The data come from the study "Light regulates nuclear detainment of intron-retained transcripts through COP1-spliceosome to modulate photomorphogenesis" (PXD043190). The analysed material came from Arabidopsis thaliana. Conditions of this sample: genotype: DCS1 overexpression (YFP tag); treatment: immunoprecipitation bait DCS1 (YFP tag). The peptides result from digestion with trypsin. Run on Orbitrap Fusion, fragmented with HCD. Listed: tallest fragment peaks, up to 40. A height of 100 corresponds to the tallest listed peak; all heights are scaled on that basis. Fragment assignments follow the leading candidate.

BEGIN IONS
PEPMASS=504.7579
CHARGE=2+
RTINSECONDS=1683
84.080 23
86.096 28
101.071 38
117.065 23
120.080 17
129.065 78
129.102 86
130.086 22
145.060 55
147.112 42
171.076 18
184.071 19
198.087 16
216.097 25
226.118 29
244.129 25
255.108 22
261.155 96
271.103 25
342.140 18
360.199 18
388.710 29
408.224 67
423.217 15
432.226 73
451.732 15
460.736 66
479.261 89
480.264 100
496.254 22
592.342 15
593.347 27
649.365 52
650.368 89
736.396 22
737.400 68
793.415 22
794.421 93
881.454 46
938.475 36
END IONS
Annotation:
147.112	y1
261.155	y2
408.224	y3
479.261	y4
592.342	y5
649.365	y6
736.396	y7
793.415	y8
129.065	b2
216.097	b3
129.102	y1-H2O
130.086	y1-NH3
244.129	y2-NH3
198.087	b3-H2O
255.108	b4-H2O
342.140	b5-H2O
101.071	a2
117.065	internal GS-CO
145.060	internal GS
84.080	imm. K-NH3
86.096	imm. L/I
120.080	imm. F
Peptide call: AGSGSGIAFNK
Estimated confidence: almost certain, 99%
Modified residues: none | Elemental formula: C43H69N13O15 | Calculated mass: 1007.5036 Da | Precursor error: -2.3 ppm | Explained intensity: 53% | Bond coverage: 9 of 10 | Observed mass: 1007.501 Da | Peptide ends: one end was not made by the enzyme